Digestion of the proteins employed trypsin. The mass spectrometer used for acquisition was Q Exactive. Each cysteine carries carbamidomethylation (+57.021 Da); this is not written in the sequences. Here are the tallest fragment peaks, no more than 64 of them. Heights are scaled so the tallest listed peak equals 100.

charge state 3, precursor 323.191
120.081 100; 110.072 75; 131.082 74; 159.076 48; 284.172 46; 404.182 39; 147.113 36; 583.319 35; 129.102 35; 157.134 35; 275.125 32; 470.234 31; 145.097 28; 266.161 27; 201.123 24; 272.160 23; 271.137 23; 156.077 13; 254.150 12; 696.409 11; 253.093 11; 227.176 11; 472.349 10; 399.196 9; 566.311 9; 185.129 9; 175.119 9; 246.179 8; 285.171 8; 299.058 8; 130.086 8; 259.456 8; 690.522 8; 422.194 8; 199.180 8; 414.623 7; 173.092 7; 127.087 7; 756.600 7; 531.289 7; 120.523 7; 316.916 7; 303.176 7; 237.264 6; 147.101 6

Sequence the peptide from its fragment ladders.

Precursor at m/z 323.191 and 3+, hence neutral mass 966.551 Da.

y series read C-terminus first; origin at water plus a proton (19.018):
y1 147.113: +128.095 = K
y2 284.172: +137.059 = H
y3 399.196: +115.024 = D
y4 470.234: +71.038 = A
y5 583.319: +113.085 = L/I
y6 696.409: +113.090 = L/I
Intact peptide (MH+) less the final y ion: 271.15 = a stretch that the mass alone does not identify

The b series is read from the N-terminus and starts from a proton (1.007):
b2 201.123: +200.116 = possibly L/I + S, or T + V (order not shown)
b3 272.160: +71.037 = A

Reading, N- to C-terminus: [200.116 Da]ALLADHK (unresolved stretches are given as masses). Any L could be I.

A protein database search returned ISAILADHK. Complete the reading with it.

200.116 = IS (calculated 200.116)
Whole peptide: calculated 966.550 Da, measured 966.551.

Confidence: 0.99
Ions assigned: 147.113 = y1; 284.172 = y2; 399.196 = y3; 470.234 = y4; 583.319 = y5; 696.409 = y6; 201.123 = b2; 272.160 = b3; 129.102 = y1-H2O; 130.086 = y1-NH3; 266.161 = y2-H2O; 254.150 = b3-H2O; 110.072 = imm(H)